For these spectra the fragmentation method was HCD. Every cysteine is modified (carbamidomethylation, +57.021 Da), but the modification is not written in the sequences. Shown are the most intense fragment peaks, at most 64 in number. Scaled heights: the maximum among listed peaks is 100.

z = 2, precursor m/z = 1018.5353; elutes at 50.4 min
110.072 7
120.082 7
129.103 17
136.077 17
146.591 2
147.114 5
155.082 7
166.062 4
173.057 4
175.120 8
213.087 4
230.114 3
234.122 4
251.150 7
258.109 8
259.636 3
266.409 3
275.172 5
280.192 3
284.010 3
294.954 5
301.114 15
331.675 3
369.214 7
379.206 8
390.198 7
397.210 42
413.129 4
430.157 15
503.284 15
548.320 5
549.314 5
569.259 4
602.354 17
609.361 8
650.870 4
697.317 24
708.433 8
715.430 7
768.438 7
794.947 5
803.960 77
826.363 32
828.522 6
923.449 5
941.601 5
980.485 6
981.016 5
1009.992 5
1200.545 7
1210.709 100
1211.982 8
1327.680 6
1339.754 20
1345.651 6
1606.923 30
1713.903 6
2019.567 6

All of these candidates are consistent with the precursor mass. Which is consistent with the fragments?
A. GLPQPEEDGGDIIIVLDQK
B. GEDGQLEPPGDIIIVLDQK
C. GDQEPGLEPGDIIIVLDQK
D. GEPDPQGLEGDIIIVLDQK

It is C, GDQEPGLEPGDIIIVLDQK. The b and y ions that match come to 8 for A, 10 for B, 17 for C and 8 for D.

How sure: secure
Fragment annotation: 147.114 -> y1+ +K, 275.172 -> y2+ +Q, 390.198 -> y3+ +D, 503.284 -> y4+ +L, 602.354 -> y5+ +V, 715.430 -> y6+ +I, 828.522 -> y7+ +I, 941.601 -> y8+ +I, 1210.709 -> y11+ +PGD, 1339.754 -> y12+ +E, 1606.923 -> y15+ +PGL, 803.960 -> y15++, 173.057 -> b2+ +GD, 301.114 -> b3+ +Q, 430.157 -> b4+ +E, 697.317 -> b7+ +PGL, 826.363 -> b8+ +E, 129.103 -> y1-H2O+, 548.320 -> y10-H2O++, 794.947 -> y15-H2O++, 981.016 -> y18-H2O++, 413.129 -> b4-NH3+, 155.082 -> internal-PG, 230.114 -> internal-QE-CO, 258.109 -> internal-QE, 397.210 -> internal-EPGL, 609.361 -> internal-PGDIII